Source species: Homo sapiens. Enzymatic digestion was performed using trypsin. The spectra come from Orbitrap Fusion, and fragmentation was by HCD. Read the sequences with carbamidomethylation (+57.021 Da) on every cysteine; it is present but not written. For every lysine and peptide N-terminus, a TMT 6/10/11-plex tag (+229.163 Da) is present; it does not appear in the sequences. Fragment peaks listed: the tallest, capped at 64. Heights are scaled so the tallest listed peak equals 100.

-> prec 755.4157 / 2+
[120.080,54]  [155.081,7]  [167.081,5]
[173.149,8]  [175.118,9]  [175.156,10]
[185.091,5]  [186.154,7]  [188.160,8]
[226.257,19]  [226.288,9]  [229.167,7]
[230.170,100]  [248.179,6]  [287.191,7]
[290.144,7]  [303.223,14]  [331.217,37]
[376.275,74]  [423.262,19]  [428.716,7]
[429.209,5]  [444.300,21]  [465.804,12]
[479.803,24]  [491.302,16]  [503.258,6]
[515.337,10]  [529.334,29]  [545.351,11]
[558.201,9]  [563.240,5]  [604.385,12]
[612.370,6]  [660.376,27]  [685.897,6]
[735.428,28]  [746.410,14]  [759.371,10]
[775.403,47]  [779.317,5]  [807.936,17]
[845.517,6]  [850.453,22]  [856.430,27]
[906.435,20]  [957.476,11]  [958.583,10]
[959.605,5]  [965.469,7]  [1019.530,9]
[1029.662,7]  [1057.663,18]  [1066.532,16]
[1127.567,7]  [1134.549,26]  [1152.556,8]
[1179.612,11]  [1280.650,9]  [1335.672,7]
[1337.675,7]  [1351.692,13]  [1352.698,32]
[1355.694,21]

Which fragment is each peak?
230.170 is intact tag, 303.223 is a1, 331.217 is b1, 376.275 is y1, 444.300 is b2, 491.302 is y2, 545.351 is b3, 604.385 is y3, 660.376 is b4, 735.428 is y4, 746.410 is precursor-H2O++, 775.403 is b5, 850.453 is y5, 906.435 is b6, 965.469 is y6, 1019.530 is b7, 1066.532 is y7, 1134.549 is b8, 1179.612 is y8

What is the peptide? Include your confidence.
TLTDDMLDK (99%)